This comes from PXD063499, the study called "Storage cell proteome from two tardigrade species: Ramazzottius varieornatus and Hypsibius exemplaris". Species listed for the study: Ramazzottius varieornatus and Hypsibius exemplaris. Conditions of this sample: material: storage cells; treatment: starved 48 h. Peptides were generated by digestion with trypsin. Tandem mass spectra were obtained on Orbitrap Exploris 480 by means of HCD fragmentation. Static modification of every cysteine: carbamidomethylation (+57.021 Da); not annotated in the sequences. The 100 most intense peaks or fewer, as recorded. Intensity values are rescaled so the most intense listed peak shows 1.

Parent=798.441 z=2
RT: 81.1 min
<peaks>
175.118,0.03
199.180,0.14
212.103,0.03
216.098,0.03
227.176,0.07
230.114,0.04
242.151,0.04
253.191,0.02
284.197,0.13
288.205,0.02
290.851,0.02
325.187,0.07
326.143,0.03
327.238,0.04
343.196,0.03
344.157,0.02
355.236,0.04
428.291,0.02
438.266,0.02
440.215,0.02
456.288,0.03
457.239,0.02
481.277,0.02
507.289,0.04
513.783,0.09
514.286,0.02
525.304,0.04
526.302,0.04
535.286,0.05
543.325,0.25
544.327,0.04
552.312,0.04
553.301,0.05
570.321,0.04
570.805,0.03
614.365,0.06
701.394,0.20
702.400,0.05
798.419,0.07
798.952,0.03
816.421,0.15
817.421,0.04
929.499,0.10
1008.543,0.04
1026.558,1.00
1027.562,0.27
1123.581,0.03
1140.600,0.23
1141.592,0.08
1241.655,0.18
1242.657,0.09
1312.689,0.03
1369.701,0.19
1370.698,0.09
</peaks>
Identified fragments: 175.118 (y_1), 199.180 (a_2), 212.103 (internal NP), 216.098 (internal TN), 227.176 (b_2), 230.114 (internal GAT), 242.151 (internal LGA), 284.197 (b_3), 288.205 (y_2), 325.187 (internal NPL), 327.238 (a_4), 343.196 (internal LGAT), 344.157 (internal GATN), 355.236 (b_4), 438.266 (b_5-H2O), 440.215 (internal NPLD), 456.288 (b_5), 513.783 (y_10^2), 514.286 (y_10^2 M+1), 526.302 (y_5-NH3), 543.325 (y_5), 544.327 (y_5 M+1), 552.312 (b_6-H2O), 553.301 (b_6-NH3), 570.321 (b_6), 570.805 (y_11^2), 614.365 (y_6), 701.394 (y_7), 702.400 (y_7 M+1), 816.421 (y_8), 817.421 (y_8 M+1), 929.499 (y_9), 1008.543 (y_10-H2O), 1026.558 (y_10), 1027.562 (y_10 M+1), 1123.581 (y_11-NH3), 1140.600 (y_11), 1241.655 (y_12), 1242.657 (y_12 M+1), 1312.689 (y_13), 1369.701 (y_14), 1370.698 (y_14 M+1)
First choice: LLGATNPLDSAPGTIR
Confidence: 99%
Mods: none; Elemental formula: C69H118N20O23; Observed mass: 1594.867 Da; Residues the ladder does not order: P12-T14